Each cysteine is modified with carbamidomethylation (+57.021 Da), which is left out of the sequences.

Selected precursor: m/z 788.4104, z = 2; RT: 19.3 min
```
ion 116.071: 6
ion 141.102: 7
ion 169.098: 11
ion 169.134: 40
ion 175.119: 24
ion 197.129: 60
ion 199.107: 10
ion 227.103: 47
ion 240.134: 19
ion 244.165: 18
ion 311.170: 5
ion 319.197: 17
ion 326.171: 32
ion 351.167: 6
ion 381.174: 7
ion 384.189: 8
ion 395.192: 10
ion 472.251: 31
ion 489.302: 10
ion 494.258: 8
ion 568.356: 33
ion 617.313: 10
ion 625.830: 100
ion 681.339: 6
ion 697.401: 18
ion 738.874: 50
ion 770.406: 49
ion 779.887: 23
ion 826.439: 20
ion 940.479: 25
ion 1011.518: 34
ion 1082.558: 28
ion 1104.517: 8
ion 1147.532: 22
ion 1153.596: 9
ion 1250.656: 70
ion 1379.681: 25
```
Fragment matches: 244.165 = y2 | 568.356 = y5 | 697.401 = y6 | 826.439 = y7 | 940.479 = y8 | 1011.518 = y9 | 1082.558 = y10 | 1153.596 = y11 | 1250.656 = y12 | 625.830 = y12(2+) | 1379.681 = y13 | 738.874 = y14(2+) | 197.129 = b2 | 326.171 = b3 | 494.258 = b5 | 617.313 = y12-NH3(2+) | 681.339 = y13-H2O(2+) | 169.134 = a2 | 779.887 = parent-NH3(2+) | 141.102 = int PA-CO | 169.098 = int PA | 199.107 = int PE-CO | 227.103 = int PE | 240.134 = int PAA | 311.170 = int PAAA | 395.192 = int PEPA
Possible peptides:
#1 VPEPAAANEEPARPK (confident, 99%)
Molecular formula: C68H110N20O23; Calculated monoisotopic mass: 1574.8053 Da; Precursor error: +0.6 ppm; Cleavages seen: 11 of 14; Measured neutral mass: 1574.806 Da

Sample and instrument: Organism: Paracoccus denitrificans PD1222. The sample: strain: PD1222; material: cells; time: mid-exponential phase; extract: SDS lysate, tryptic peptides (SP3). Proteolysis: trypsin. Run on Q Exactive.